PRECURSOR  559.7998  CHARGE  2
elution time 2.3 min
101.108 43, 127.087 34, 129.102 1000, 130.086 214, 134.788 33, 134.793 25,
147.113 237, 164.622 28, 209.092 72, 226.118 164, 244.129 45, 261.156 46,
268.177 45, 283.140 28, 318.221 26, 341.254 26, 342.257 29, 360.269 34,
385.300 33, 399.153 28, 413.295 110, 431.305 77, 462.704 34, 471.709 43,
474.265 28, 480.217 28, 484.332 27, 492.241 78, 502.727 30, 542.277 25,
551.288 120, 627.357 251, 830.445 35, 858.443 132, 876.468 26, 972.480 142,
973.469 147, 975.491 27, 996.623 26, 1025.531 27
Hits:
- KRNLDSSGNK (0.90)
Matched intensity: 70%
Bonds covered: 3 of 9
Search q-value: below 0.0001
Protein match: Scaffold attachment factor B1 (Safb, D3YXK2)
Observed mass: 1117.585 Da
Ion assignments: 147.113: y1 | 261.156: y2 | 492.241: y5 | 627.357: b5 | 858.443: b8 | 972.480: b9 | 129.102: y1-H2O | 130.086: y1-NH3 | 244.129: y2-NH3 | 973.469: y9-NH3 | 268.177: b2-NH3 | 101.108: a1 | 830.445: a8 | 551.288: precursor-NH3++

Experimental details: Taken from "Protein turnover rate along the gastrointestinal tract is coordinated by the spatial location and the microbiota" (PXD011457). The origin of the sample is Mus musculus. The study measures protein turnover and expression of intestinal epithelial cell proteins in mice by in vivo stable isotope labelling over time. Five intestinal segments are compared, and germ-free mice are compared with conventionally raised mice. The sample: fraction: SAX fraction pH 11. Proteins were proteolysed with trypsin. Ion dissociation was performed by HCD.